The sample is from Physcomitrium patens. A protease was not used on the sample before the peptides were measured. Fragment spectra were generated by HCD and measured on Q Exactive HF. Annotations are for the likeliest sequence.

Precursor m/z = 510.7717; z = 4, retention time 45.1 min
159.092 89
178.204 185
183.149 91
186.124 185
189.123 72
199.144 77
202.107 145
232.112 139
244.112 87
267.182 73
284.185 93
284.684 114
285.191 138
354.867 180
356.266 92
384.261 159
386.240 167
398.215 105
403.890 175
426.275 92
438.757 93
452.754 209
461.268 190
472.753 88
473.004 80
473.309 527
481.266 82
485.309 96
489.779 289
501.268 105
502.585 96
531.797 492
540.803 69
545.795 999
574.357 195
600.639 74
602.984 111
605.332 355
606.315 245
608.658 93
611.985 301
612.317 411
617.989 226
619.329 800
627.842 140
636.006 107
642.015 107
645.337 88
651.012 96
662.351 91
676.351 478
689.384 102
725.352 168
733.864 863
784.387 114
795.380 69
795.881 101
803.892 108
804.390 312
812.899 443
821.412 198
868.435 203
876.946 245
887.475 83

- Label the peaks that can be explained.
  y2 = 189.12; y5 = 473.31; y6 = 574.36; y7 = 689.38; b7++ = 452.75; b8++ = 545.80; b9++ = 619.33; b10++ = 676.35; b11++ = 733.86; b12++ = 784.39; b13++ = 812.90; b14++ = 876.95; b15+++ = 617.99; b16+++ = 651.01; b7-NH3 = 887.48; b11-NH3++ = 725.35; b13-H2O++ = 803.89; b13-NH3++ = 804.39; b14-NH3++ = 868.44; int GK = 186.12; int VV = 199.14; int GKV = 285.19; int GKVV = 384.26; int TGKV = 386.24; immonium W = 159.09

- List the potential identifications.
  VLRRESYWFNDTGKVVA (confidence 0.99)

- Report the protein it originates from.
  Uncharacterized protein (LOC112273668, A0A2K1ITG5), residues 140 to 156; number of other genes with the same peptide: 3.

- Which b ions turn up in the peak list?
  b7, b8, b9, b10, b11, b12, b13, b14, b15 and b16.

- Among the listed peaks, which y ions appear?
  y2, y5, y6 and y7.

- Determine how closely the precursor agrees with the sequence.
  Using the theoretical m/z of 510.7720, one obtains an error of -0.6 ppm.